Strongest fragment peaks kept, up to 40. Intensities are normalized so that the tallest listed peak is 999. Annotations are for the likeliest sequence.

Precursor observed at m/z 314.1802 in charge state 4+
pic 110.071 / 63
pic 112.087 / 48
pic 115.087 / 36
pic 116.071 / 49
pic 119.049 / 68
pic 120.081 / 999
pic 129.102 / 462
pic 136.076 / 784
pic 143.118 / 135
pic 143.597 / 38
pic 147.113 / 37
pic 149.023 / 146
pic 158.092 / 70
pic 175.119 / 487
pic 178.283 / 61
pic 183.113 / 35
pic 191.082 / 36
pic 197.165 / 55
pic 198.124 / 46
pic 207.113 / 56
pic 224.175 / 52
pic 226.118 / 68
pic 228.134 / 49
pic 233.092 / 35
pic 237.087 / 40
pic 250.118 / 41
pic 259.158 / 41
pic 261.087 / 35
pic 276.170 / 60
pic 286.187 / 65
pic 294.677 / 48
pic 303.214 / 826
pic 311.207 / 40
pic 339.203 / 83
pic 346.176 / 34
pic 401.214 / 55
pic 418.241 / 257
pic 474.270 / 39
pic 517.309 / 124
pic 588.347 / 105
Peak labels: y1 +R at 175.119, y2 +K at 303.214, y3 +D at 418.241, y4 +V at 517.309, y4^2 at 259.158, y5 +A at 588.347, y5^2 at 294.677, b2 +FK at 276.170, y1-NH3 at 158.092, y2-NH3 at 286.187, y2-NH3^2 at 143.597, y3-NH3 at 401.214, int LN at 228.134, imm(R-NH3) at 112.087, imm(F) at 120.081, imm(Y) at 136.076
ID: FKLNYAVDKR
Conf.: firm, 99%
Could also be: nothing close
PTMs: none; Elemental formula: C58H92N16O15; Theoretical neutral mass: 1252.6928 Da; Intensity explained: 70%; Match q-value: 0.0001; From protein: ESF1 homolog (Esf1, Q3V1V3); Stretches of unproven order: F1-K2, L3-Y5

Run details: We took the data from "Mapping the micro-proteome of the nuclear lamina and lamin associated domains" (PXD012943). The sample derives from Mus musculus. Nuclei isolated, lysed in urea, trypsin digested, biotinylated peptides enriched with anti-biotin antibody (BioSITe), C18 desalted; nanoLC-MS/MS on Orbitrap Fusion Lumos, 95 min gradient, HCD. The protease here was trypsin. Precursors were fragmented using HCD.